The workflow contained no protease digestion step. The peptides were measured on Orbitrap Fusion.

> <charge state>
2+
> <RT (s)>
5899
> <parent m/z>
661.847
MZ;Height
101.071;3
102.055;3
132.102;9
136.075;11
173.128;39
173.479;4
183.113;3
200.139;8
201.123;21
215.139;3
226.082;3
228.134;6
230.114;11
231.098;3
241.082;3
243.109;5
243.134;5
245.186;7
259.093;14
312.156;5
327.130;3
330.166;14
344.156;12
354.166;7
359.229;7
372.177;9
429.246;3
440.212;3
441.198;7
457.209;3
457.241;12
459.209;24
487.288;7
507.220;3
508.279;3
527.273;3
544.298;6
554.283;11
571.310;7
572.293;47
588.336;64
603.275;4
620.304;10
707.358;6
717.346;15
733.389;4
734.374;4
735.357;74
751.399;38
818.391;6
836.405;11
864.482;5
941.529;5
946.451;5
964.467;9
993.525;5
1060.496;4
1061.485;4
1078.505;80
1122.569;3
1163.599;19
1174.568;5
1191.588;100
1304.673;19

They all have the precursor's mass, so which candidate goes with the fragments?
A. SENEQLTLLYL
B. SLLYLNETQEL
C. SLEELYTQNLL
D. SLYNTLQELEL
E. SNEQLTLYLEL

C = SLEELYTQNLL. Number of matched b and y ions: 2 for A, 4 for B, 18 for C, 4 for D and 2 for E.

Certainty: high, 99%
Peak assignments:
101.071,imm(Q)
102.055,imm(E)
132.102,y1
136.075,imm(Y)
173.128,a2
183.113,b2-H2O
200.139,int. NL-CO
201.123,b2
215.139,int. LE-CO
228.134,int. NL
230.114,int. TQ
231.098,int. EE-CO
241.082,int. EE-H2O
243.109,int. QN
243.134,int. LE
245.186,y2
259.093,int. EE
312.156,b3-H2O
330.166,b3
344.156,int. TQN
354.166,int. LEE-H2O
359.229,y3
372.177,int. LEE
441.198,b4-H2O
457.241,int. TQNL
459.209,b4
487.288,y4
507.220,int. YTQN
544.298,a5
554.283,b5-H2O
571.310,y5-NH3
572.293,b5
588.336,y5
707.358,a6
717.346,b6-H2O
733.389,y6-H2O
734.374,y6-NH3
735.357,b6
751.399,y6
818.391,b7-H2O
836.405,b7
864.482,y7
946.451,b8-H2O
964.467,b8
993.525,y8
1060.496,b9-H2O
1061.485,b9-NH3
1078.505,b9
1122.569,y9
1163.599,a10
1174.568,b10-NH3
1191.588,b10